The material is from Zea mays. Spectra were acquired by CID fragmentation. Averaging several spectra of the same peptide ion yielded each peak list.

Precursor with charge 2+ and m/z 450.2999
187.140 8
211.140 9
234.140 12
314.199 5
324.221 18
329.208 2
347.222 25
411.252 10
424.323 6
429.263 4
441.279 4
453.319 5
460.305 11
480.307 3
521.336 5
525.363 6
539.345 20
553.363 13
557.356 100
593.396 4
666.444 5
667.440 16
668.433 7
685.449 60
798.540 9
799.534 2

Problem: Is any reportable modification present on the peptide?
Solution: Modifications to report: none.

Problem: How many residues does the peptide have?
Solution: 8 residues in total.

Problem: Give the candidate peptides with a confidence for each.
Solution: TLKPILSK
Estimated probability: 0.99
Next best: none close

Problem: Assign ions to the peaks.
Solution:
187.140	a2
211.140	PI internal
234.140	y2
314.199	ILS internal
324.221	PIL internal
329.208	y3-H2O
347.222	y3
411.252	PILS internal
460.305	y4
525.363	a5
539.345	y5-H2O
553.363	b5
557.356	y5
666.444	b6
667.440	y6-H2O
668.433	y6-H2O M+1
685.449	y6
798.540	y7
799.534	y7 M+1

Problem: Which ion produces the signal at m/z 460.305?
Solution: Peak at m/z 460.305, assigned y4: the last 4 residues (ILSK), charge 1+.